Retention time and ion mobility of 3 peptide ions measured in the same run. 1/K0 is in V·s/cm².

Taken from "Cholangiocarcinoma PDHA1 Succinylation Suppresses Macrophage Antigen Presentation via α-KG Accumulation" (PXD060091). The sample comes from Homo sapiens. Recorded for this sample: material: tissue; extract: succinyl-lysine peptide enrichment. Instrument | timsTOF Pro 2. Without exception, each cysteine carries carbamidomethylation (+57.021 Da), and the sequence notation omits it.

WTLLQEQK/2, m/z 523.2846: 28.9 min, 1/K0 0.854
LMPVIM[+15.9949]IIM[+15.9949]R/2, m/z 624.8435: 47.2 min, 1/K0 0.926
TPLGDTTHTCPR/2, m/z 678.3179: 7.8 min, 1/K0 0.965